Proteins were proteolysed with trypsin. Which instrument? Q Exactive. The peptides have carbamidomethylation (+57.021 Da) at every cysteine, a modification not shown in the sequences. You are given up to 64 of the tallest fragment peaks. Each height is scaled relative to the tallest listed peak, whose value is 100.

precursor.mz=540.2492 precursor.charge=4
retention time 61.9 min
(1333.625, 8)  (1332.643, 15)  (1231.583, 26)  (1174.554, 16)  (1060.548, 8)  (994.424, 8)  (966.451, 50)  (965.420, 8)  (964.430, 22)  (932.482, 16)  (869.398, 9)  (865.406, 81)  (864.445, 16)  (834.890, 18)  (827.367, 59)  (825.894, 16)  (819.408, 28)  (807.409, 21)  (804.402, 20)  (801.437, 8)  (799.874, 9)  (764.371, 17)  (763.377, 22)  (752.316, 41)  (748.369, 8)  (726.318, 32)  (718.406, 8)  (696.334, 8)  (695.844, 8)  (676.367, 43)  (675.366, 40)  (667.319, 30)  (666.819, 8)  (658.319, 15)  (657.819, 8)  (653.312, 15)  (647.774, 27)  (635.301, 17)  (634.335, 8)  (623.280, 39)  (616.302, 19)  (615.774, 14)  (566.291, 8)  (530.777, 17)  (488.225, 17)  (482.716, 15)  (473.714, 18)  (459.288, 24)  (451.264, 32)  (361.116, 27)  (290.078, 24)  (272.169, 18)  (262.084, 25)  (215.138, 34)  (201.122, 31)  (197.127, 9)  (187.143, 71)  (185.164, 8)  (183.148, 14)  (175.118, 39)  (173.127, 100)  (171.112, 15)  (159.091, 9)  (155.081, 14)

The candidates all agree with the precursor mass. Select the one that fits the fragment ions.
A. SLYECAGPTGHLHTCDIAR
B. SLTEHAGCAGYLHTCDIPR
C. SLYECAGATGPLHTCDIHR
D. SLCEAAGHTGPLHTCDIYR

Choose D, SLCEAAGHTGPLHTCDIYR. The counts of b and y ions that match are 2 for A, 8 for B, 2 for C and 14 for D.

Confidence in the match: 0.99
Ion assignments:
173.13	a2+
175.12	y1+
201.12	b2+
361.12	internal CEA
451.26	y3+
473.71	y7-H2O++
482.72	y7++
566.29	y4+
616.30	y10++
657.82	y11-H2O++
666.82	y11++
726.32	y5+
825.89	y15-H2O++
827.37	y6+
834.89	y15++
964.43	y7+
1174.55	y9+
1231.58	y10+
1332.64	y11+